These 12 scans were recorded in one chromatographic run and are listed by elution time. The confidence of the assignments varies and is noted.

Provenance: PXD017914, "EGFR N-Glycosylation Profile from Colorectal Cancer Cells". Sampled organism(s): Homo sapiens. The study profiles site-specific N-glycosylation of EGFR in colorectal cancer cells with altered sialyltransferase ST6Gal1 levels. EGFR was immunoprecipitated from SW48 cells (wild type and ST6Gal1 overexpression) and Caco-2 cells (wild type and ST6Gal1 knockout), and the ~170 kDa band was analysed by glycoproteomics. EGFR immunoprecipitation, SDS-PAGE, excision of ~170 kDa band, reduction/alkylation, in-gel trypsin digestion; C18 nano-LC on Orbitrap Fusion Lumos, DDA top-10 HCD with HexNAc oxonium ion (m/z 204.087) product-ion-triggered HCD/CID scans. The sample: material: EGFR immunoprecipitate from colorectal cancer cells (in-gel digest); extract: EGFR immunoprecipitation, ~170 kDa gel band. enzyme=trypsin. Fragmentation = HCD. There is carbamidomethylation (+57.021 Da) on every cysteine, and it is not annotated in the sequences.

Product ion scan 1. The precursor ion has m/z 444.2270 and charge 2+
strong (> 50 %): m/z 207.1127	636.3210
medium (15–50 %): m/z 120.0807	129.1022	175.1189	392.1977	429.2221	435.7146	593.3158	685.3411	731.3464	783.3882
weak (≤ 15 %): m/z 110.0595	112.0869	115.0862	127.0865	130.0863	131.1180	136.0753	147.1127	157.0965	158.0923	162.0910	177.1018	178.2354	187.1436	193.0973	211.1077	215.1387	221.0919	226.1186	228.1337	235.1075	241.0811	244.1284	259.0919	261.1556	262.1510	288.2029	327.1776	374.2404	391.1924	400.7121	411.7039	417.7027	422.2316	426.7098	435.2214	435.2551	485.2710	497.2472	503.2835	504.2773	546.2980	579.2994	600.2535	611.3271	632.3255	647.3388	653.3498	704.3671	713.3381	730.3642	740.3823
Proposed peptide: [Delta:H(2)C(2)]-QTEELNK [0.70]
Peak annotations:
127.0865	a1
129.1022	y1-H2O
130.0863	y1-NH3
147.1127	y1
228.1337	a2
244.1284	y2-NH3
261.1556	y2
374.2404	y3
435.2214	prec-H2O++
435.7146	prec-NH3++
485.2710	y4-H2O
503.2835	y4
632.3255	y5

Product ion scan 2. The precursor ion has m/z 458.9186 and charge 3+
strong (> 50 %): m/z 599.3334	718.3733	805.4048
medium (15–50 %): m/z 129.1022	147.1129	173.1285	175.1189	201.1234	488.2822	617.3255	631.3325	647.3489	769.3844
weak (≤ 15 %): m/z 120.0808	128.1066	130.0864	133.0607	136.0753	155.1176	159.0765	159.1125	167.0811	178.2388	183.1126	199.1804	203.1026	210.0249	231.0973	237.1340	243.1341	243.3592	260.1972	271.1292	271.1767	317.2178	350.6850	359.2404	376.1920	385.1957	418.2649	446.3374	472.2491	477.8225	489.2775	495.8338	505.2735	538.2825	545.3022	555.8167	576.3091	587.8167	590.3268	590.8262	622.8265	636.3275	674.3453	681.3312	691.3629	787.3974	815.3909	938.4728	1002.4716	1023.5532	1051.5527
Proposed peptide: ISVREPM[Oxidation]QTGIK [0.70]
Peak annotations:
129.1022	y1-H2O
130.0864	y1-NH3
147.1129	y1
159.1125	y3++
173.1285	a2
183.1126	b2-H2O
201.1234	b2
260.1972	y2
317.2178	y3
418.2649	y4
472.2491	internal-SVRE
538.2825	y9++
555.8167	y10-CH4SO++
587.8167	y10++
599.3334	y11-CH4SO++
631.3325	y11++
1051.5527	b10-CH4SO

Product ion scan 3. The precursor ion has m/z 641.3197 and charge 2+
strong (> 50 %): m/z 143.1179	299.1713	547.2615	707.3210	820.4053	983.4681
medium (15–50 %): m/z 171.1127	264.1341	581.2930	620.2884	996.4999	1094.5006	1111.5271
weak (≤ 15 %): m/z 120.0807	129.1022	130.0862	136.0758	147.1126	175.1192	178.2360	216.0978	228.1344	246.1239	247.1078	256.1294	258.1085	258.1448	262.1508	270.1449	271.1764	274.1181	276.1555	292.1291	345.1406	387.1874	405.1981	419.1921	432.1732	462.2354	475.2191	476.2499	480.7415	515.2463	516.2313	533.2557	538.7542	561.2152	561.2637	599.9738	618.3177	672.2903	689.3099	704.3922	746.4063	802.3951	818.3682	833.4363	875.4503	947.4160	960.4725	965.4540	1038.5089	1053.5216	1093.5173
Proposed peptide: not identified

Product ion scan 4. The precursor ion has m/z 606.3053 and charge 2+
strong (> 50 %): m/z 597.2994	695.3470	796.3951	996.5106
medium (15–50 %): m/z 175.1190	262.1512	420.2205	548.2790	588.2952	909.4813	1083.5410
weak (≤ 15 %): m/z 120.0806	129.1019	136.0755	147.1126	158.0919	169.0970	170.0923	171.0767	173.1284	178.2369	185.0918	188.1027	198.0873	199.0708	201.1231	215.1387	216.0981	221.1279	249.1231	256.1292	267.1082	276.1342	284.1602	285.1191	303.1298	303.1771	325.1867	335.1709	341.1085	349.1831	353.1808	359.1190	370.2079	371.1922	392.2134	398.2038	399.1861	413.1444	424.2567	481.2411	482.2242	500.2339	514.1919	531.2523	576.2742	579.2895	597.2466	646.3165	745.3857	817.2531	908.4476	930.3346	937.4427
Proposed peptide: not identified

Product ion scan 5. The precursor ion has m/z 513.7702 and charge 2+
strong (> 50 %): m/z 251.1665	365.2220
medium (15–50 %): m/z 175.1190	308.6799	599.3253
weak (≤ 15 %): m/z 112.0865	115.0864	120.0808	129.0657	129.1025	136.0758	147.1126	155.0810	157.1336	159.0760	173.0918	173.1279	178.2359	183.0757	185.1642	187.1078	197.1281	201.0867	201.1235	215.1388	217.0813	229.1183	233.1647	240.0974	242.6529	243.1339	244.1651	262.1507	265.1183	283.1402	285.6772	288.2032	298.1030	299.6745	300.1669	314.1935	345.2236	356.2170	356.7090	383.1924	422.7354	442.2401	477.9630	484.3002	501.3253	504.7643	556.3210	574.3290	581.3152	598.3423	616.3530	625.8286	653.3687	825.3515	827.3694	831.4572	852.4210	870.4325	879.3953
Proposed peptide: [Delta:H(2)C(2)]-QQQQEALR [0.40]
Peak annotations:
112.0865	immonium R-NH3
155.0810	b1
175.1190	y1
283.1402	b2
288.2032	y2
504.7643	prec-H2O++
852.4210	b7

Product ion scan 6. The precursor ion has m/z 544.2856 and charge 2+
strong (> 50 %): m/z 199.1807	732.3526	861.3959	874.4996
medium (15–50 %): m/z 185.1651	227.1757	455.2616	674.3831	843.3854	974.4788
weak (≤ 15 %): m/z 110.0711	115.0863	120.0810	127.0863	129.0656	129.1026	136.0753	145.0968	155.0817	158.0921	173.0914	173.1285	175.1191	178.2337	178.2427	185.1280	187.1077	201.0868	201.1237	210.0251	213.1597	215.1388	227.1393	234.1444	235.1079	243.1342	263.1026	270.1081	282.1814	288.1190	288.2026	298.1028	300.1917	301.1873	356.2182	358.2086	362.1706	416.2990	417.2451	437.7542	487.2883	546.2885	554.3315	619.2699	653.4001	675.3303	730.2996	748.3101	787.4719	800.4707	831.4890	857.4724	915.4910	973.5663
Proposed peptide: LLEGEEERL [0.99]
Modifications: none
Chemical formula: C46H78N12O18
Peak annotations:
199.1807	a2
215.1388	internal-LE-CO
227.1757	b2
243.1342	internal-LE
288.2026	y2
356.2182	b3
417.2451	y3
546.2885	y4
675.3303	y5
732.3526	y6
843.3854	y7-H2O
861.3959	y7
974.4788	y8

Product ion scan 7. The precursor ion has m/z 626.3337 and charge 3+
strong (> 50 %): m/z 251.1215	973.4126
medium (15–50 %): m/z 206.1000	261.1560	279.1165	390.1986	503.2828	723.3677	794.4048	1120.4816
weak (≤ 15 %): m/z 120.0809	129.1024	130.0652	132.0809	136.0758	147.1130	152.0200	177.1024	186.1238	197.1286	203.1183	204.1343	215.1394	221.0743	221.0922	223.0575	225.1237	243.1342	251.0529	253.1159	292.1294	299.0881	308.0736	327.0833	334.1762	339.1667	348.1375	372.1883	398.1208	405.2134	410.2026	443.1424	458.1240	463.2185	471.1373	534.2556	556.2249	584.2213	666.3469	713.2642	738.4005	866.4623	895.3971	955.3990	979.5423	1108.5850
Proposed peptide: [Acetyl]-TVNALEVELQAQHNLR [0.40]
Peak annotations:
215.1394	a2
225.1237	b2-H2O
243.1342	b2
339.1667	b3-H2O
410.2026	b4-H2O
738.4005	y6
866.4623	y7
979.5423	y8
1108.5850	y9

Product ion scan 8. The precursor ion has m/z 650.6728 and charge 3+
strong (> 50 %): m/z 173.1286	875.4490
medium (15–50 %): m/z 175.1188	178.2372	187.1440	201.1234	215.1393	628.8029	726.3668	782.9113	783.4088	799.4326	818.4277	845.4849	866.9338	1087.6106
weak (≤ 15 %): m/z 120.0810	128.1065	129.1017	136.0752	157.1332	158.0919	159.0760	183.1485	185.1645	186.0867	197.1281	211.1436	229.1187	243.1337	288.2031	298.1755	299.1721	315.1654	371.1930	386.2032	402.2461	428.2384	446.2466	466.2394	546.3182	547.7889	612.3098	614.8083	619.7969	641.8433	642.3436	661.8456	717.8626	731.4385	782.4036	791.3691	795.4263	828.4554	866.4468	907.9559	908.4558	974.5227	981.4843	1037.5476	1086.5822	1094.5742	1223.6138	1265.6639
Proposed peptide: TVNALEVELQAQHNLRD [0.99]
Modifications: none
Chemical formula: C82H136N26O29
Peak annotations:
158.0919	internal-NA-CO
173.1286	a2
186.0867	internal-NA
201.1234	b2
215.1393	internal-LE-CO
229.1187	internal-EV
243.1337	internal-LE
299.1721	internal-NAL
315.1654	b3
371.1930	internal-ELQ
386.2032	b4
547.7889	y9++
612.3098	y10++
661.8456	y11++
726.3668	y12++
782.9113	y13++
783.4088	y13++ M+1
818.4277	y14++
866.4468	y15-H2O++
866.9338	y15-NH3++
875.4490	y15++
981.4843	y8
1094.5742	y9
1223.6138	y10

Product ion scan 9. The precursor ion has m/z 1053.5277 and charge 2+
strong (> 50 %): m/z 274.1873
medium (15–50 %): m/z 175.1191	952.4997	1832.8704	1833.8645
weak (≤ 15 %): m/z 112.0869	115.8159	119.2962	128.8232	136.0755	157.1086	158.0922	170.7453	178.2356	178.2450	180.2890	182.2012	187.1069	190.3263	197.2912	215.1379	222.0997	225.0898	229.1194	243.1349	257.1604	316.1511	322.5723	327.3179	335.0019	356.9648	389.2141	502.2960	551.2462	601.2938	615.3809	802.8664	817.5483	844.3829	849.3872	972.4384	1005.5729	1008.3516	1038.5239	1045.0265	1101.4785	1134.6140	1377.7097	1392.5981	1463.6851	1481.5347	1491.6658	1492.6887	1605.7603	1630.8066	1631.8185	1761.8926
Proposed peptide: SDLERQN[Deamidated]QEYQVLLDVR [0.85]; SDLERQ[Deamidated]NQEYQVLLDVR [0.10]
Same sequence; the site is what is uncertain.
Modifications: deamidation on N7
Chemical formula: C89H144N26O33
Peak annotations, taking the likeliest candidate:
112.0869	immonium R-NH3
136.0755	immonium Y
157.1086	y1-H2O
158.0922	y1-NH3
175.1191	y1
215.1379	internal-LE-CO
229.1194	internal-DL
243.1349	internal-LE
257.1604	y2-NH3
274.1873	y2
316.1511	b3
389.2141	y3
502.2960	y4
551.2462	b9++
601.2938	b5
615.3809	y5
844.3829	b7
952.4997	y15++
972.4384	b8
1005.5729	y8
1045.0265	prec-NH3++
1101.4785	b9
1134.6140	y9
1377.7097	y11
1392.5981	b11
1463.6851	a12
1491.6658	b12
1832.8704	b15
1833.8645	b15 M+1

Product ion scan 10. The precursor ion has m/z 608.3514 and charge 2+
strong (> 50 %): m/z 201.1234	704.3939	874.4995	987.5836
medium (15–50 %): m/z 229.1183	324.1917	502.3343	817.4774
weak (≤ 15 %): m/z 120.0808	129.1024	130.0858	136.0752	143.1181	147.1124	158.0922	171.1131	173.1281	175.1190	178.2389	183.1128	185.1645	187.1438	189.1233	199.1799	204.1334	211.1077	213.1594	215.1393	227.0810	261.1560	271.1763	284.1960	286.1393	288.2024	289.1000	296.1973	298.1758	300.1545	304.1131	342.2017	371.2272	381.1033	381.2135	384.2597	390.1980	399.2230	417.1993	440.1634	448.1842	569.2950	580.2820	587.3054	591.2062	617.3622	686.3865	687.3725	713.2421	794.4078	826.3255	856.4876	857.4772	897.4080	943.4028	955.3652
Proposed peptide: no confident match

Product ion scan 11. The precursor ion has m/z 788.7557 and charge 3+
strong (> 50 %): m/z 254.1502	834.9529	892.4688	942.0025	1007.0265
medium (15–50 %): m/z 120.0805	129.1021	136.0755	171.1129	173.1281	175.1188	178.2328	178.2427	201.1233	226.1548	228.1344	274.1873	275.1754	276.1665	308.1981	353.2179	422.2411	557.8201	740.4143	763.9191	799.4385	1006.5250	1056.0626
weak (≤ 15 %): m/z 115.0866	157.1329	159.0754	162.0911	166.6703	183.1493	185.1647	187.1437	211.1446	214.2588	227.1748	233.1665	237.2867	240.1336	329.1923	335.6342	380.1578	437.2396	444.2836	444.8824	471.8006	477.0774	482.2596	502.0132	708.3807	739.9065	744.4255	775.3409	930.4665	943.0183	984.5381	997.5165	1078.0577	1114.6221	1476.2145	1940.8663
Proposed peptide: [Delta:H(2)C(2)]-LNVEVDAAPTVDLNRVLNETR [0.75]
Peak annotations:
173.1281	internal-TV-CO
175.1188	y1
201.1233	internal-TV
226.1548	a2
228.1344	internal-LN
240.1336	internal-AAP
254.1502	b2
276.1665	y2
353.2179	b3
482.2596	b4
557.8201	y9++
763.9191	y13++
799.4385	y14++
834.9529	y15++
892.4688	y16++
942.0025	y17++
997.5165	y18-H2O++
1006.5250	y18++
1007.0265	y18++ M+1
1056.0626	y19++

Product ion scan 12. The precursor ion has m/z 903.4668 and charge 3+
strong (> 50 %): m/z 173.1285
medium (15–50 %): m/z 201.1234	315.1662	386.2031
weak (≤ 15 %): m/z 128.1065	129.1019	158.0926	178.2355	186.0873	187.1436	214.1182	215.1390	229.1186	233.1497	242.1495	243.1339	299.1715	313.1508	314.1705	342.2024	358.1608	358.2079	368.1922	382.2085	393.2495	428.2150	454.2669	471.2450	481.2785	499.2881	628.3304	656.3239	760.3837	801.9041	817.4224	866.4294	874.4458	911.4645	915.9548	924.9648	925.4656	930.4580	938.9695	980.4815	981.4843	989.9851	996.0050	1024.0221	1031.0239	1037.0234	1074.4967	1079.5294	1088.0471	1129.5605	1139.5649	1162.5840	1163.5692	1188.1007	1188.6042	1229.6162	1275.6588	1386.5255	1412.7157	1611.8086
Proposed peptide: TVNALEVELQAQHNLRDSLENTLT [0.90]
Modifications: none
Chemical formula: C114H190N34O42
Peak annotations:
158.0926	internal-NA-CO
173.1285	a2
186.0873	internal-NA
201.1234	b2
214.1182	internal-VN
215.1390	y2-H2O
229.1186	internal-EV
233.1497	y2
242.1495	internal-LQ
243.1339	internal-LE
299.1715	internal-NAL
314.1705	internal-ALE
315.1662	b3
342.2024	internal-LEV
358.1608	internal-EVE
358.2079	a4
368.1922	b4-H2O
386.2031	b4
428.2150	internal-NALE
471.2450	internal-LEVE
481.2785	b5-H2O
499.2881	b5
628.3304	b6
1188.1007	b21++
1188.6042	y21-H2O++
1229.6162	b22-H2O++
1275.6588	y11
1412.7157	y12
1611.8086	y14